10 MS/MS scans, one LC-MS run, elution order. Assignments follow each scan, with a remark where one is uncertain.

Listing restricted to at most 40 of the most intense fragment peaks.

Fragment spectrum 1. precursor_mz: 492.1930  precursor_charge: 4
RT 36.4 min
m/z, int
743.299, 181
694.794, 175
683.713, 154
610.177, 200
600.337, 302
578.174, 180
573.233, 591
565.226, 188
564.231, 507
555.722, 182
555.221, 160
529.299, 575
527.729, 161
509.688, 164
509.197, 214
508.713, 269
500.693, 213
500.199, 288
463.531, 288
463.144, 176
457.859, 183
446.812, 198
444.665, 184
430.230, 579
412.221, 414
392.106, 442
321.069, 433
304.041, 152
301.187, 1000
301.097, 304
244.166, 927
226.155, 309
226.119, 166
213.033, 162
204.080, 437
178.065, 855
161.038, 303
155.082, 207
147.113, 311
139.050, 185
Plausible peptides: unknown

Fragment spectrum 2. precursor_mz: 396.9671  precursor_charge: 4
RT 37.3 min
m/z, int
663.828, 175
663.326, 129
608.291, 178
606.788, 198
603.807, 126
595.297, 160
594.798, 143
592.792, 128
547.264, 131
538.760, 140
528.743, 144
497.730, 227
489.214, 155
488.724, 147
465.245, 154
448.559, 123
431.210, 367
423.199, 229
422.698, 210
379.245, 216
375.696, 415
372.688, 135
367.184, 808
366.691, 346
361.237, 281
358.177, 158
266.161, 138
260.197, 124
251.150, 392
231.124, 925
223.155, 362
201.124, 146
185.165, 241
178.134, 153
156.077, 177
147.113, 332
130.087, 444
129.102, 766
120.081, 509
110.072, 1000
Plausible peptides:
* LKHLVDEPQNLIK and a calcium ion in place of two protons (+37.947 Da), position not fixed by the fragments [0.90]
Ions assigned:
110.072  imm H
129.102  y(1)-H2O
130.087  y(1)-NH3
147.113  y(1)
260.197  y(2)
361.237  b(3)-H2O
372.688  b(6)(2+)
379.245  b(3)
448.559  y(11)(3+)
488.724  y(8)-H2O(2+)
489.214  y(8)-NH3(2+)
497.730  y(8)(2+)
547.264  y(9)(2+)
594.798  y(10)-H2O(2+)
595.297  y(10)-NH3(2+)
603.807  y(10)(2+)
606.788  b(10)(2+)
663.326  b(11)(2+)
663.828  y(11)-NH3(2+)

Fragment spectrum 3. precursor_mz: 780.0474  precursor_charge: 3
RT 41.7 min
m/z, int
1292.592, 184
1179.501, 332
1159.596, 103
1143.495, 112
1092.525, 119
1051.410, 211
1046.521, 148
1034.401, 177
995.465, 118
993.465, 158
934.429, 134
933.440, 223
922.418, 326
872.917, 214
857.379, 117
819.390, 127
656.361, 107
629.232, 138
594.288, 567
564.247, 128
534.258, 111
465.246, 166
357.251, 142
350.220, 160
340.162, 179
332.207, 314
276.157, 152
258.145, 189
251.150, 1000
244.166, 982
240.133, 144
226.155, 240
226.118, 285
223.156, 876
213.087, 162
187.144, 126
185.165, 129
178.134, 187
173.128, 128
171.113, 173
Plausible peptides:
* HLVDEPQNLIKQN[Ammonia-loss]C[Carbamidomethyl]DQFEK [0.40]
* HLVDEPQNLIKQNC[Carbamidomethyl]DQ[Ammonia-loss]FEK [0.25]
* HLVDEPQNLIKQ[Ammonia-loss]NC[Carbamidomethyl]DQFEK [0.10]
* another sequence or form [0.25]
Ions assigned for the leading candidate:
223.156  a(2)
226.118  int(PQ)
251.150  b(2)
258.145  y(2)-H2O
276.157  y(2)
332.207  b(3)-H2O
340.162  int(PQN)
350.220  b(3)
465.246  b(4)
534.258  y(4)-NH3
594.288  b(5)
819.390  b(7)
872.917  y(14)(2+)
933.440  b(8)
1034.401  y(8)-NH3
1046.521  b(9)
1051.410  y(8)
1092.525  y(18)-NH3(2+)
1159.596  b(10)
1179.501  y(9)
1292.592  y(10)

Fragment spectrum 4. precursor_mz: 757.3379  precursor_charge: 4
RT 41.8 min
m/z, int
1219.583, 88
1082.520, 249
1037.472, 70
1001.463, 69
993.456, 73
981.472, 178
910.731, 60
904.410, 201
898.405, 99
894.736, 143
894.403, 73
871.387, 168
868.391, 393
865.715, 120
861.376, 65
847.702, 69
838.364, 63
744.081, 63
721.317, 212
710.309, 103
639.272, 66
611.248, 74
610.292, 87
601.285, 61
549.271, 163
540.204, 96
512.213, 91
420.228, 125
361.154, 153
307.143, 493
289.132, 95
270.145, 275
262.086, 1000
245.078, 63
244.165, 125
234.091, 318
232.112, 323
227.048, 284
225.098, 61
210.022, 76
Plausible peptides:
* TC[Carbamidomethyl]VADESHAGC[Carbamidomethyl]EK[Hex]SLHTLFGDELC[Carbamidomethyl]K [0.30]
* another sequence or form [0.70]
Ions assigned:
225.098  int(SH)
234.091  a(2)
245.078  int(DE)
262.086  b(2)
289.132  y(2)-H2O
307.143  y(2)
361.154  b(3)
420.228  y(3)
549.271  y(4)
601.285  y(10)-H2O(2+)
610.292  y(10)(2+)
721.317  y(6)
865.715  y(21)(3+)
868.391  y(7)
981.472  y(8)
1082.520  y(9)
1219.583  y(10)

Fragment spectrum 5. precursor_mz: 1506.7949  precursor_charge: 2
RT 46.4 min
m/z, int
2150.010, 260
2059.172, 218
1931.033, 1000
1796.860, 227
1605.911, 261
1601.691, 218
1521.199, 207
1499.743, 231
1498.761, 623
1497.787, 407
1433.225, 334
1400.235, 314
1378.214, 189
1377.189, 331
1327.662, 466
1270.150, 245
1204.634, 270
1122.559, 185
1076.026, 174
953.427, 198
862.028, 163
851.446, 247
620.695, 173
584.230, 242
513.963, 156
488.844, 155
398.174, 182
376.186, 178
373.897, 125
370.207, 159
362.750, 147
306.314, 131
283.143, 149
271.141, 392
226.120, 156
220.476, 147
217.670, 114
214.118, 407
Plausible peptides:
* NVGVSFYADKPEVTQEQKKEFLDVIK picked at isotope +1 [0.90]
Ions assigned:
214.118  b(2)
271.141  b(3)
370.207  b(4)
376.186  int(FLD)
953.427  b(9)
1204.634  y(20)(2+)
1433.225  b(25)(2+)
1497.787  precursor-NH3(2+)
1605.911  y(13)
1931.033  y(16)
2059.172  y(17)

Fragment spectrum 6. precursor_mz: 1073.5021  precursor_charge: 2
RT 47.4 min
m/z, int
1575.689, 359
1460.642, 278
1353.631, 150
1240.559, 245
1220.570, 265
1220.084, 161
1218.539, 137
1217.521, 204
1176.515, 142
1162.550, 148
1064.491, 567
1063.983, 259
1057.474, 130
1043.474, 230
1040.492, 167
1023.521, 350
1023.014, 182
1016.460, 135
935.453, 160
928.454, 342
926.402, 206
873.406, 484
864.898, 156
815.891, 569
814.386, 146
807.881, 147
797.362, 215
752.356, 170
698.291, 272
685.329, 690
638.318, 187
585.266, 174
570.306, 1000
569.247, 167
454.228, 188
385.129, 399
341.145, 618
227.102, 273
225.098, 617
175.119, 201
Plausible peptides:
* GNLDDFFHRDKDDFFTR picked at isotope +1 [0.90]
Ions assigned:
175.119  y(1)
570.306  y(4)
685.329  y(5)
815.891  y(12)(2+)
864.898  y(13)-NH3(2+)
873.406  y(13)(2+)
926.402  b(15)-H2O(2+)
928.454  y(7)
1043.474  y(8)
1063.983  precursor-H2O(2+)
1064.491  precursor-NH3(2+)
1217.521  b(10)
1460.642  b(12)
1575.689  b(13)

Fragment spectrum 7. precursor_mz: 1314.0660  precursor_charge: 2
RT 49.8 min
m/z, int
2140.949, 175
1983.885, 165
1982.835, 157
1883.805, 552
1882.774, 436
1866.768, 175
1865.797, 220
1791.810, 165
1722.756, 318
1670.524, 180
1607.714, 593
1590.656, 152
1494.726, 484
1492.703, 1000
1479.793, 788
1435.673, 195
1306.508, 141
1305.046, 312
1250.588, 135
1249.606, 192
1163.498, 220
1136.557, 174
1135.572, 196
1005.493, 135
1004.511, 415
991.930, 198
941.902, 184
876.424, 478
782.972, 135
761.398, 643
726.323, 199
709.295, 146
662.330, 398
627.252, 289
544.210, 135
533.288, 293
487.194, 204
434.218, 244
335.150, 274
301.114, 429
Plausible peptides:
* NGEWGTVC[Carbamidomethyl]DN[Deamidated]GWNMKDVEVVC[Carbamidomethyl]R picked at isotope +1 [0.90]
Ions assigned:
301.114  b(3)
335.150  y(2)
434.218  y(3)
487.194  b(4)
533.288  y(4)
544.210  b(5)
627.252  b(6)-H2O
662.330  y(5)
726.323  b(7)-H2O
761.398  y(6)
876.424  y(7)
941.902  y(15)(2+)
1004.511  y(8)
1135.572  y(9)
1163.498  y(19)(2+)
1249.606  y(10)
1305.046  precursor-NH3(2+)
1435.673  y(11)
1492.703  y(12)
1607.714  y(13)
1722.756  y(14)
1882.774  y(15)

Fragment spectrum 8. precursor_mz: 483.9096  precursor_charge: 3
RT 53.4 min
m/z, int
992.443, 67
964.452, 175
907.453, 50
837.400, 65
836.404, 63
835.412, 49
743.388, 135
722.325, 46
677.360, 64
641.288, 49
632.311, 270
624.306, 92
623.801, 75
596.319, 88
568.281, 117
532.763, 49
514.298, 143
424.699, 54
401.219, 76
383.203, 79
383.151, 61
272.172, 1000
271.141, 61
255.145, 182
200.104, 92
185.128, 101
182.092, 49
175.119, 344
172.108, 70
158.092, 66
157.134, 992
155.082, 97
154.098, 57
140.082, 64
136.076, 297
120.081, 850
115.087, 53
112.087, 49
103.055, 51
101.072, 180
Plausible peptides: not identified

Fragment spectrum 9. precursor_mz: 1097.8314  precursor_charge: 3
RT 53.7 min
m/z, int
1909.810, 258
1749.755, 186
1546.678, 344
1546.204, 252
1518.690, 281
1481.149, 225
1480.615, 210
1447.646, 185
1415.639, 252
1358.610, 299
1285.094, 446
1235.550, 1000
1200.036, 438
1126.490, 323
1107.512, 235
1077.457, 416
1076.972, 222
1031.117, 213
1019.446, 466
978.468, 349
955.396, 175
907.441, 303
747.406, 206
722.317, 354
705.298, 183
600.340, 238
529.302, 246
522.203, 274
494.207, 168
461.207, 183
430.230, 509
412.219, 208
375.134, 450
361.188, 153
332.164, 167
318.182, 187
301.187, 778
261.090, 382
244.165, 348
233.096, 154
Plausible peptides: unidentified

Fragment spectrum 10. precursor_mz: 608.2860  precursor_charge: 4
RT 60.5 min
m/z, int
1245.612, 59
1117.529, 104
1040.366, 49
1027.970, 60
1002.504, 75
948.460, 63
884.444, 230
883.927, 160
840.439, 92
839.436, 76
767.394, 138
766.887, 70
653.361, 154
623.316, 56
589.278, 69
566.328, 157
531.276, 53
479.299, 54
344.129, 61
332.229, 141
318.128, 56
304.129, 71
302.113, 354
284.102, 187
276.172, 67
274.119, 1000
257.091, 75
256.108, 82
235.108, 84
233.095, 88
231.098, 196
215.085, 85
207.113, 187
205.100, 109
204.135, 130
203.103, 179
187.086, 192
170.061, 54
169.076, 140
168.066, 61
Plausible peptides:
* DWMTESFSSLKDYWSSFKGK picked at isotope +1 [0.99]
Ions assigned:
203.103  int(TE-CO)
204.135  y(2)
205.100  int(MT-CO)
207.113  int(SF-CO)
215.085  int(MT-H2O)
231.098  int(TE)
233.095  int(MT)
235.108  int(SF)
274.119  a(2)
276.172  int(FK)
284.102  b(2)-H2O
302.113  b(2)
318.128  int(WM)
332.229  y(3)
479.299  y(4)
566.328  y(5)
623.316  y(10)(2+)
653.361  y(6)
766.887  y(13)(2+)
767.394  y(13)(2+) M+1
839.436  y(7)
840.439  y(7) M+1
948.460  y(16)(2+)
1002.504  y(8)
1117.529  y(9)
1245.612  y(10)

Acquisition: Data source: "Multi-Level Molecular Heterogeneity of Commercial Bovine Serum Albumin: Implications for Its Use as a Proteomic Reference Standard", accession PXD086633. The sample was obtained from Bos taurus. Experimental condition: material: commercial serum albumin preparation; commercial source: Merck-Sigma; extract: reduced, carbamidomethylated, trypsin digest. Protease for the digest: trypsin. Precursors were fragmented using HCD; instrument: Q Exactive.